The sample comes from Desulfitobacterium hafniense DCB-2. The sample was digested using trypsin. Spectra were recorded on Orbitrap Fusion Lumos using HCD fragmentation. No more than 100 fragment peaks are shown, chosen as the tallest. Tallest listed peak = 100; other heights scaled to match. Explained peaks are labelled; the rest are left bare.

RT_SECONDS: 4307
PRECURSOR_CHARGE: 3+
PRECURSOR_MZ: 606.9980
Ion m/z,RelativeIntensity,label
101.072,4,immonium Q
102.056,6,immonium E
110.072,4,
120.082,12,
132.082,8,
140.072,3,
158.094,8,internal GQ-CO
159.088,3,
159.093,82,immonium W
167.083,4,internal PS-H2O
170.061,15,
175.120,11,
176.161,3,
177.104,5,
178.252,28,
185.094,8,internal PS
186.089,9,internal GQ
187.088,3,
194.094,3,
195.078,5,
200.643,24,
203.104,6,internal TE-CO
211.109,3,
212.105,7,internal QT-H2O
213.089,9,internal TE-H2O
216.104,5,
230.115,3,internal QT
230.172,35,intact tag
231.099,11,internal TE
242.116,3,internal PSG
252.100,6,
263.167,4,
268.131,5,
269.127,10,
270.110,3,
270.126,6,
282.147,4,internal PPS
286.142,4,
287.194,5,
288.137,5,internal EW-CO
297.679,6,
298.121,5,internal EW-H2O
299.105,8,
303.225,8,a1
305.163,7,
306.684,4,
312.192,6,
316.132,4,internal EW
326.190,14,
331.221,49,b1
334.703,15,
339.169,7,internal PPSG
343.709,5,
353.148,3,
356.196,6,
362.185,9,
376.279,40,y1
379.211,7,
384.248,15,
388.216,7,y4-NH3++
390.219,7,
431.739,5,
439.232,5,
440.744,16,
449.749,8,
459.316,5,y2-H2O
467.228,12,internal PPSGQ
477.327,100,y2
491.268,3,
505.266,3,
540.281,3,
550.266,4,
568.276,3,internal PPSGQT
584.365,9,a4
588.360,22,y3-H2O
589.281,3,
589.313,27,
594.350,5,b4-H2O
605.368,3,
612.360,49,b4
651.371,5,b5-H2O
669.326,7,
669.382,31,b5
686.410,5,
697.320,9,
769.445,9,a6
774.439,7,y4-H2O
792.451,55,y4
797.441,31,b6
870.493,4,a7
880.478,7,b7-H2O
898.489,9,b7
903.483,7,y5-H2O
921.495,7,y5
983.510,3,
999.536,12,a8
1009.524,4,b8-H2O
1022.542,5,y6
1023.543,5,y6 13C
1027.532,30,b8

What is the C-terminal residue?
K = lysine.

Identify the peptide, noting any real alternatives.
(tmt)-TPPSGQTEWETK(tmt) [almost certain]

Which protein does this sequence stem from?
Protein GrpE (grpE, B8FUN5), residues 8 to 19.

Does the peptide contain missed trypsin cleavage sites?
No.

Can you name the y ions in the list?
y1, y2, y4, y5 and y6.